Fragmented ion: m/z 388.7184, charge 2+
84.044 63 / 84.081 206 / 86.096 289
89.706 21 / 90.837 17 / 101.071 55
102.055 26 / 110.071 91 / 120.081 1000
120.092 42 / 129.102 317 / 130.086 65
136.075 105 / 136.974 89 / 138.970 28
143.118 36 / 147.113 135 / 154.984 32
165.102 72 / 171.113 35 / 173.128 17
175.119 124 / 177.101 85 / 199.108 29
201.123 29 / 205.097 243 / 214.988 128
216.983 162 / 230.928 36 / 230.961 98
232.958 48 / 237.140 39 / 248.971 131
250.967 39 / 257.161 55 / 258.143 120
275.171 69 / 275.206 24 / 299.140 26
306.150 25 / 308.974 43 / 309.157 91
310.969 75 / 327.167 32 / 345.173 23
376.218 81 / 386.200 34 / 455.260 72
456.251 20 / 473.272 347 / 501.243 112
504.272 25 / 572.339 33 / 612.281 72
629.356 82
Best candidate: FGVPTQK
P(correct): 99%
Close rivals: -
PTMs: none
Monoisotopic mass: 775.4228 Da
Intensity explained: 60%
Cleavages seen: 6 of 6
Neutral mass: 775.422 Da
Residues the ladder does not order: none
Explained peaks: 84.044 -> immonium Q-NH3; 84.081 -> immonium K-NH3; 101.071 -> immonium Q; 120.081 -> immonium F; 129.102 -> y1-H2O; 130.086 -> y1-NH3; 147.113 -> y1; 171.113 -> internal PT-CO; 177.101 -> a2; 199.108 -> internal PT; 205.097 -> b2; 237.140 -> y4++; 257.161 -> y2-H2O; 258.143 -> y2-NH3; 275.171 -> y2; 309.157 -> internal PTQ-H2O; 327.167 -> internal PTQ; 376.218 -> y3; 455.260 -> y4-H2O; 473.272 -> y4; 572.339 -> y5; 629.356 -> y6

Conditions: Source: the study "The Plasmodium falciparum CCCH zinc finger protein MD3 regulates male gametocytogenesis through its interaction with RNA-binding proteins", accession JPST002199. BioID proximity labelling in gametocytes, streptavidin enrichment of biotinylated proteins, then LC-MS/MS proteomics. Recorded for this sample: organism: Plasmodium falciparum. The protein sample was treated with trypsin for digestion. Dissociation method: HCD.